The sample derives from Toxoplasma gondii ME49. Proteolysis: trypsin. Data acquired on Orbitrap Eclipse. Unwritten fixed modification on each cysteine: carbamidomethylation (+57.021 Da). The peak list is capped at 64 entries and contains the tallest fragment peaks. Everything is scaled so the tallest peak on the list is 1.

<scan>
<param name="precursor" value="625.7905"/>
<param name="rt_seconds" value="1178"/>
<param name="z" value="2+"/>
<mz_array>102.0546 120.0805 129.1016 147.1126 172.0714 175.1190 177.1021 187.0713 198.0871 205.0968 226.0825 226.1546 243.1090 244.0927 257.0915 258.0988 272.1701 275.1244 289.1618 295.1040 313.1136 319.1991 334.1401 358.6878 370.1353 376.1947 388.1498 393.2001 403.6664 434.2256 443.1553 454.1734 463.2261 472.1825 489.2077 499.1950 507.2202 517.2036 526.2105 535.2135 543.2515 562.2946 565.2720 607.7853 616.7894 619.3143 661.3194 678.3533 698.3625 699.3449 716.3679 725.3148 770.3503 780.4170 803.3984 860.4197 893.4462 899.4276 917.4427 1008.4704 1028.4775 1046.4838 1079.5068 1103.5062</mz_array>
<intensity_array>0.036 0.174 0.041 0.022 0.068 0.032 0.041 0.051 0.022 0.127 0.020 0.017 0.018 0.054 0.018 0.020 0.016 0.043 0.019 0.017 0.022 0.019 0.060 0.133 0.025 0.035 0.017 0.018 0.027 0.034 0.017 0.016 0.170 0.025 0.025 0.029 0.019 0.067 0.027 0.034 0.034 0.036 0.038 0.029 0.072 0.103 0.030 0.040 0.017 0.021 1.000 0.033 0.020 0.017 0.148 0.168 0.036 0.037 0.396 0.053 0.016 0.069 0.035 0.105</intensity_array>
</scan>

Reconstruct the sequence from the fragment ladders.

In neutral form, the 2+ precursor at m/z 625.7905 has a mass of 1249.566 Da.

Reading from the C-terminal end, the y series starts at water plus a proton (19.018):
y1 175.1190: +156.1012 = R
y? 289.1618: +114.0428 = possibly N, or G + G
y? 376.1947: +87.0329 = S
y? 463.2261: +87.0314 = S
y? 562.2946: +99.0685 = V
y? 619.3143: +57.0197 = G
y? 716.3679: +97.0536 = P
y? 803.3984: +87.0305 = S
y? 860.4197: +57.0213 = G
y? 917.4427: +57.0230 = G
y? 1046.4838: +129.0411 = E
y? 1103.5062: +57.0224 = G
Subtracting the last y ion from MH+: 147.07 = F

b series, reading in from the N-terminus, initial value a proton (1.007):
b2 205.0968: +204.0895 = a gap that could be F + G
b3 334.1401: +129.0433 = E
b? 535.2135: +201.0734 = a gap that could be N + S

Result: FGEGGSPGVSS[114.0428]R, incomplete where a mass is shown.

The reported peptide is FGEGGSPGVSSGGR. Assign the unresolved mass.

- GG: calculated 114.043, observed 114.0428
Its calculated mass is 1249.569 Da, and the precursor gives 1249.566.

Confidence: 0.99
Annotation:
m/z 175.1190: y1
m/z 289.1618: y3
m/z 376.1947: y4
m/z 463.2261: y5
m/z 562.2946: y6
m/z 619.3143: y7
m/z 716.3679: y8
m/z 358.6878: y8^2+
m/z 803.3984: y9
m/z 860.4197: y10
m/z 917.4427: y11
m/z 1046.4838: y12
m/z 1103.5062: y13
m/z 205.0968: b2
m/z 334.1401: b3
m/z 535.2135: b6
m/z 698.3625: y8-18
m/z 699.3449: y8-17
m/z 393.2001: y9-18^2+
m/z 899.4276: y11-18
m/z 1028.4775: y12-18
m/z 543.2515: y13-18^2+
m/z 517.2036: b6-18
m/z 770.3503: b9-18
m/z 177.1021: a2
m/z 507.2202: a6
m/z 616.7894: precursor-18^2+
m/z 187.0713: int(GE)
m/z 226.0825: int(GEG-18)
m/z 244.0927: int(GEG)
m/z 102.0546: Imm-E
m/z 120.0805: Imm-F